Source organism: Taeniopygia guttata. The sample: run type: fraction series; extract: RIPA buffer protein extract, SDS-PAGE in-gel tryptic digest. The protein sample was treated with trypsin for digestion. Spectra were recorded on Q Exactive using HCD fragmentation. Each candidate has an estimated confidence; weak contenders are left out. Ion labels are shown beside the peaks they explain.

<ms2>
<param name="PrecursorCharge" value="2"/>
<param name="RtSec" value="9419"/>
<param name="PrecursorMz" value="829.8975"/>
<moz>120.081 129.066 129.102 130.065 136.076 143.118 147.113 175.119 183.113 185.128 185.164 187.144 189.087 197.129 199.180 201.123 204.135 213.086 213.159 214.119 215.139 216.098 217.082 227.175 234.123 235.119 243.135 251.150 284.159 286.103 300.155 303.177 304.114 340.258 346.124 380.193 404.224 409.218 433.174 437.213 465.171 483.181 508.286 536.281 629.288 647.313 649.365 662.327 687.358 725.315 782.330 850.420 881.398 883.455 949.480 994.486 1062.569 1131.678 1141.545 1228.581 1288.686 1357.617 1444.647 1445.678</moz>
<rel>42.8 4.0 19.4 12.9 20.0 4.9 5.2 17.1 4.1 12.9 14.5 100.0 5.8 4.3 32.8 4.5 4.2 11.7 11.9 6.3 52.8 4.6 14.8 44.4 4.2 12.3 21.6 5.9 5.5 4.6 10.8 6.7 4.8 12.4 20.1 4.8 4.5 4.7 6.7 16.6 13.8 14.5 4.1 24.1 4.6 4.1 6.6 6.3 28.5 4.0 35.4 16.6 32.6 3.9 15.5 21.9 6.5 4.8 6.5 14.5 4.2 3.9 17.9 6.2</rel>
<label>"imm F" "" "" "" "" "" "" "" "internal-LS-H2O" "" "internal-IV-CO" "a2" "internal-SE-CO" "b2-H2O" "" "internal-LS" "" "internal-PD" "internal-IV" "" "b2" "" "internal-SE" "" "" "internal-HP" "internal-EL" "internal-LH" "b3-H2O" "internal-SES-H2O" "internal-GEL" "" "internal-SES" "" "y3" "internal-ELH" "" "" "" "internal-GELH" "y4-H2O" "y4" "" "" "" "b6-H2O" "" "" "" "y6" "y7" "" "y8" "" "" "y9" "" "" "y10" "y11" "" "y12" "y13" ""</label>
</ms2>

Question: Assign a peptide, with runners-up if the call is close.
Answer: {"TLSESFIVGELHPDD": "almost certain"}

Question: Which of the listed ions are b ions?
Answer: b2.

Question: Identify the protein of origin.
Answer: Cytochrome b5 (LOC100228221, A0A674HQI9), residues 79 to 93.